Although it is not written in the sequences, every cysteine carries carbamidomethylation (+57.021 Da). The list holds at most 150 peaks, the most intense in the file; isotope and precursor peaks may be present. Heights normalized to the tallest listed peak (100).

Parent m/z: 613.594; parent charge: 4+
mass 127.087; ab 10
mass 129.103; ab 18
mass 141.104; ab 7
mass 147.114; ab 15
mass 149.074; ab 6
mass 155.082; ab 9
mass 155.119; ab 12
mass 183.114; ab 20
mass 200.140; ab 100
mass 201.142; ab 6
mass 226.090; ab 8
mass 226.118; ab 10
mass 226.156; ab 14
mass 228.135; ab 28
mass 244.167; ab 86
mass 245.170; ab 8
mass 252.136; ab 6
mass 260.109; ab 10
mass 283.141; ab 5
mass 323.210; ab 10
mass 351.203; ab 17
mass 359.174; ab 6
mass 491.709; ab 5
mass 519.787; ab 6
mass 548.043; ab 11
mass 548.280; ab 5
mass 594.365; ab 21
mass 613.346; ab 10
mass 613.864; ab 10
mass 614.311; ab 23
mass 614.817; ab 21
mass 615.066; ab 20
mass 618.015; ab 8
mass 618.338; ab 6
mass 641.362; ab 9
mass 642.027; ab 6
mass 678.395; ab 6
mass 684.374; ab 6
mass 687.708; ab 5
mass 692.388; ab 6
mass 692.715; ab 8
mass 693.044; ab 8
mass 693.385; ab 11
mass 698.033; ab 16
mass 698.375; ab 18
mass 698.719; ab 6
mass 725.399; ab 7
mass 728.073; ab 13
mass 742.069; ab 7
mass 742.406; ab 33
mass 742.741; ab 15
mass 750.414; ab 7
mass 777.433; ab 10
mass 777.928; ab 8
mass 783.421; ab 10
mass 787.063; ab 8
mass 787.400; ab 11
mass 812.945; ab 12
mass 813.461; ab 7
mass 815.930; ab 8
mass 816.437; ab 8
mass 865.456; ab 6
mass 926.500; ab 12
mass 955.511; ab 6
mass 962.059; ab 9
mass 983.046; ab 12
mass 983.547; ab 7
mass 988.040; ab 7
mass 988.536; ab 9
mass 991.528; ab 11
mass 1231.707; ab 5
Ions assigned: 127.087 int PG-28; 129.103 y1-18; 147.114 y1; 155.082 int PG; 200.140 a2; 201.142 a2 isotope; 226.156 y2-18; 228.135 b2; 244.167 y2; 245.170 y2 isotope; 252.136 int PPG; 351.203 int PPGV; 359.174 b3; 594.365 y6; 618.015 y16(3+); 725.399 y7; 742.069 y19(3+); 777.433 y13(2+); 777.928 y13(2+) isotope; 812.945 y14(2+); 926.500 y16(2+); 983.046 y17(2+); 983.547 y17(2+) isotope
First choice: NLMQLNLAHNRLHK[+43.0058]MPPGVPK
Estimated probability: 0.70
Other contenders: none of these (0.30)

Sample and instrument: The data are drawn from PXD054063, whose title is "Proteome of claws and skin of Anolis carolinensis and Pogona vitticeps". The study's record names Anolis carolinensis and Pogona vitticeps. Conditions of this sample: material: back skin. Proteins were cut into peptides with trypsin. Fragmentation by HCD; spectra measured on Orbitrap Exploris 480.